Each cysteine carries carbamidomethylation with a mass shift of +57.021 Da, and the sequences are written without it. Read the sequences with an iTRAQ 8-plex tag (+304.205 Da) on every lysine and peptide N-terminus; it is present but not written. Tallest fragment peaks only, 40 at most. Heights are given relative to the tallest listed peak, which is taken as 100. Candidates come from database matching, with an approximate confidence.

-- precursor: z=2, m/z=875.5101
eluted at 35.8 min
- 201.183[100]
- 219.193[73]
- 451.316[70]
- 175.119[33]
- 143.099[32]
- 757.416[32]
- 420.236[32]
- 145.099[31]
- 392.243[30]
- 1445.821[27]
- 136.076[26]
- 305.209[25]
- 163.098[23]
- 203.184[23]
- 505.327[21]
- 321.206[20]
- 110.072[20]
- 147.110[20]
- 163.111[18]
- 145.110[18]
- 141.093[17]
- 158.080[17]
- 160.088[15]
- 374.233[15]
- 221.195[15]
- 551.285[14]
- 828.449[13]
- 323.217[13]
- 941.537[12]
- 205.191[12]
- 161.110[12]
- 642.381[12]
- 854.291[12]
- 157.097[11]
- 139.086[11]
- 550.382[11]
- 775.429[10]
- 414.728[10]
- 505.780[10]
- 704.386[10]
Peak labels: {"451.316": "y1", "550.382": "y2", "392.243": "b1", "505.327": "b2", "642.381": "b3", "757.416": "b4", "828.449": "b5", "414.728": "b5++", "941.537": "b6", "551.285": "b7++", "110.072": "imm H", "305.209": "cleaved tag"}
Putative peptide: SIHDALCVVK (secure)
Modifications: only the fixed ones | Theoretical neutral mass: 1749.0068 Da | Mass error: -0.7 ppm | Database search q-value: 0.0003 | Source protein: T-complex protein 1 subunit alpha (C7M84_025548, A0A3R7SYF7) | Protein positions: 393-402 | Measured neutral mass: 1749.006 Da | Order taken from the database: none

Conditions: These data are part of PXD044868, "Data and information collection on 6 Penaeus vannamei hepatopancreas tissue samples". Origin (species): Penaeus vannamei. Experimental condition: material: hepatopancreas; treatment: white spot syndrome virus infection; time: 12 h post infection. Proteolysis was carried out with trypsin. The measurements were made on Q Exactive HF.